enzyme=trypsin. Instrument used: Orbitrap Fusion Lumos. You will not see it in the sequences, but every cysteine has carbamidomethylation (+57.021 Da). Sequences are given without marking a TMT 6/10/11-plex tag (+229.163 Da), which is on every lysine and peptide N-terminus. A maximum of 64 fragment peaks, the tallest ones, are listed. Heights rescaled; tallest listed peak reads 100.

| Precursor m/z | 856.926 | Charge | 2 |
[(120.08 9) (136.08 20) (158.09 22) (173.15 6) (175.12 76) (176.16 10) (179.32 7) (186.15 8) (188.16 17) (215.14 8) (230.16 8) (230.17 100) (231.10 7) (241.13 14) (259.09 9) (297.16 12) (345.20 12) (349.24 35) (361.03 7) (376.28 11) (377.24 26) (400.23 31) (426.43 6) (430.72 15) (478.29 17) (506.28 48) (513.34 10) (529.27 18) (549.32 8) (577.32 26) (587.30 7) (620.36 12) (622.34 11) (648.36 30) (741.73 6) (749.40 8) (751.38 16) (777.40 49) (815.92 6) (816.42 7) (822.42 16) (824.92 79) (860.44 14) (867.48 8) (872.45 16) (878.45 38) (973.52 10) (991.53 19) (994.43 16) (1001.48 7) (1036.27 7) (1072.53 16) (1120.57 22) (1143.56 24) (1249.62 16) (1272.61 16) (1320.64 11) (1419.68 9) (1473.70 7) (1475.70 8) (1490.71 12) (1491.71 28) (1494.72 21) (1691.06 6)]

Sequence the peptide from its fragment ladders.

The neutral mass is 1711.837 Da for the 2+ precursor at m/z 856.926.

b series, read from the N-terminus, starting from a proton (1.007):
b1 377.24: +376.23 = F with the terminal +229.16
b2 506.28: +129.04 = E
b3 577.32: +71.04 = A
b4 648.36: +71.04 = A
b5 777.40: +129.04 = E
b6 878.45: +101.05 = T
b7 991.53: +113.08 = L/I
b8 1120.57: +129.04 = E
b9 1249.62: +129.05 = E
b10 1320.64: +71.02 = A
Whole peptide (MH+, less water) minus the last b ion: 374.19 = a stretch that the mass alone does not identify

These singly charged ions give only part of the sequence: FEAAETLEEA{374.19}. L stands for leucine or isoleucine, which have the same mass.

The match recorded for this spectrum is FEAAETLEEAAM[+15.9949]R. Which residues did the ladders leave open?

374.19 Da is AM[+15.9949]R, whose residues add up to 374.174.
Peptide mass: 1711.829 Da (calculated).

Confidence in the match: 99%
Assignments:
m/z 120.08: imm F
m/z 158.09: y1-NH3
m/z 175.12: y1
m/z 215.14: int TL
m/z 230.17: intact tag
m/z 231.10: int ET
m/z 259.09: int EE
m/z 349.24: a1
m/z 377.24: b1
m/z 400.23: y4-CH4SO
m/z 478.29: a2
m/z 506.28: b2
m/z 529.27: y5-CH4SO
m/z 549.32: a3
m/z 577.32: b3
m/z 620.36: a4
m/z 648.36: b4
m/z 749.40: a5
m/z 777.40: b5
m/z 824.92: parent-CH4SO²⁺
m/z 860.44: b6-H2O
m/z 872.45: y8-CH4SO
m/z 878.45: b6
m/z 973.52: b7-H2O
m/z 991.53: b7
m/z 1001.48: y9-CH4SO
m/z 1072.53: y10-CH4SO
m/z 1120.57: b8
m/z 1143.56: y11-CH4SO
m/z 1249.62: b9
m/z 1272.61: y12-CH4SO
m/z 1320.64: b10